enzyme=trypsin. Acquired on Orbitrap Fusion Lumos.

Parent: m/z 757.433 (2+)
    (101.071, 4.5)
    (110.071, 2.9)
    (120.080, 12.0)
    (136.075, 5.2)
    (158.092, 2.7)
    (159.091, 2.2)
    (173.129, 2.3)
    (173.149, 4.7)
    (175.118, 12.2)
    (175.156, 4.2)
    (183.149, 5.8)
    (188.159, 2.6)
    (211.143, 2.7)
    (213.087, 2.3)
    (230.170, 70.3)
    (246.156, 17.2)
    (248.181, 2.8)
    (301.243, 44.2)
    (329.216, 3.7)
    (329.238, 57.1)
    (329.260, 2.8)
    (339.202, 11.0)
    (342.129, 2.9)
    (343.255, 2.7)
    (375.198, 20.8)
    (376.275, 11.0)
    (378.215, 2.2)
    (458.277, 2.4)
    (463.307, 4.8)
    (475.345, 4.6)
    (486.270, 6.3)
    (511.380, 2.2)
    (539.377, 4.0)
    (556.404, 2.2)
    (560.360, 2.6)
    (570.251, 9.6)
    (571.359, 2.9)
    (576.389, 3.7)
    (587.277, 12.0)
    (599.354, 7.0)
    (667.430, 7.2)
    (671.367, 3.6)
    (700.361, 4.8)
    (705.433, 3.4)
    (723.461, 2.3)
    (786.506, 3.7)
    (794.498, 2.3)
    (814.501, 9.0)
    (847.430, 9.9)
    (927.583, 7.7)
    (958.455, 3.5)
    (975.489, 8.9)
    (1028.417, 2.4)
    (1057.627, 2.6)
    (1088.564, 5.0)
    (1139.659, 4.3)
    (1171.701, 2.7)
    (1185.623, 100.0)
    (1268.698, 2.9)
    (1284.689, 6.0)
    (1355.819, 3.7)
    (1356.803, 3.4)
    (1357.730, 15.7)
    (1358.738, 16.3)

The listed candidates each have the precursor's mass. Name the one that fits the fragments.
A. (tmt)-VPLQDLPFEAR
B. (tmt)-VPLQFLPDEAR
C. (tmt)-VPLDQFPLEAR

(B)
Matched b and y fragment ions: 12 for A, 16 for B and 10 for C.

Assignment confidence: 0.99
Peak identities:
* 1185.623 = y10
* 230.170 = intact tag
* 329.238 = b1
* 301.243 = a1
* 375.198 = y3
* 246.156 = y2
* 175.118 = y1
* 120.080 = Imm-F
* 587.277 = y5
* 339.202 = int PLQ
* 847.430 = y7
* 570.251 = y5-NH3
* 814.501 = b5
* 975.489 = y8
* 927.583 = b6
* 667.430 = b4
* 599.354 = int PLQFL
* 486.270 = int PLQF
* 183.149 = int PL-CO
* 1088.564 = y9
* 700.361 = y6
* 101.071 = Imm-Q
* 1139.659 = b8
* 539.377 = b3
* 786.506 = a5
* 958.455 = y8-NH3
* 1268.698 = b9
* 342.129 = int PDE
* 158.092 = y1-NH3
* 211.143 = int PL
* 213.087 = int PD
* 511.380 = a3